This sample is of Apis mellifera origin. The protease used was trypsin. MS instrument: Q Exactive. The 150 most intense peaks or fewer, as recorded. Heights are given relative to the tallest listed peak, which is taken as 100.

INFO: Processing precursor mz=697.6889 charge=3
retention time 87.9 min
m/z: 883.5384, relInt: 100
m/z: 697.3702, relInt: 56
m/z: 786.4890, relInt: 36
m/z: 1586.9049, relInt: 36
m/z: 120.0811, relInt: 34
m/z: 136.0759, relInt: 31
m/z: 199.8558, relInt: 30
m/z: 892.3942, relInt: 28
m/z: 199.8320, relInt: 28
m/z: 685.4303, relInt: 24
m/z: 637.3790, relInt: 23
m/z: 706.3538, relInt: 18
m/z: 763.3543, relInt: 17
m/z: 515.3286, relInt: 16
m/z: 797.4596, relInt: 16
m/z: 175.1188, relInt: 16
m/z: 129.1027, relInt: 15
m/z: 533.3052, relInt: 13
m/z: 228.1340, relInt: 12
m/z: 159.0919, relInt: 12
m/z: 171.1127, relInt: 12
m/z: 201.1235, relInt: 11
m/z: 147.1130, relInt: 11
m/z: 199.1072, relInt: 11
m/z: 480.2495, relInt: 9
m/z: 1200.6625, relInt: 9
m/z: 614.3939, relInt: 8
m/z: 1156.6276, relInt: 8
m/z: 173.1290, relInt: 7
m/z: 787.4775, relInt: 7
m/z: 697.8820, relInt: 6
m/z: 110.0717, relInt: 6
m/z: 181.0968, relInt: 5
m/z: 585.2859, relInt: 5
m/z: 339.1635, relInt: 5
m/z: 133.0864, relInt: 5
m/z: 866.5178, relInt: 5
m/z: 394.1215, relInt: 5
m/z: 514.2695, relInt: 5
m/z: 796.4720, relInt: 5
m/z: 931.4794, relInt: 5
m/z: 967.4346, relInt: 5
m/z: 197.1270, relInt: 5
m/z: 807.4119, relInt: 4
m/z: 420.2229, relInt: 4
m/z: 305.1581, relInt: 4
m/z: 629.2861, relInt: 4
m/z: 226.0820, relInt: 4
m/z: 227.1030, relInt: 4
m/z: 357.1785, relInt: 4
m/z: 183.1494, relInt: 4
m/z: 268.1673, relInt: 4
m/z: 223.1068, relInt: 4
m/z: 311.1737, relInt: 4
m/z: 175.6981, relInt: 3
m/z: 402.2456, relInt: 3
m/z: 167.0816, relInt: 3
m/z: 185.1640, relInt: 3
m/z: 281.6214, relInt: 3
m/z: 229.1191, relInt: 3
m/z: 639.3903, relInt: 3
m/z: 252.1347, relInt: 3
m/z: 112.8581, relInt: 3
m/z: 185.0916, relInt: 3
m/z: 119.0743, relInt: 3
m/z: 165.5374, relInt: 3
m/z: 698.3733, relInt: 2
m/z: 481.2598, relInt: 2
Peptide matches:
1. WSGSALNYDDVPTAVLNLR - fairly high, 90%
Mods: none | Calculated mass: 2090.0433 Da | Precursor error: +0.8 ppm | Backbone bonds with an ion: 7 of 18 | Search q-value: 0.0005 | Precursor neutral mass: 2090.045 Da | Residues whose order the peaks leave open: W1-V11, N17-L18
Assignments: 136.0759 [imm. Y] | 159.0919 [imm. W] | 175.1188 [y1] | 394.1215 [int(YDD)] | 402.2456 [y3] | 515.3286 [y4] | 614.3939 [y5] | 685.4303 [y6] | 786.4890 [y7] | 866.5178 [y8-NH3] | 883.5384 [y8]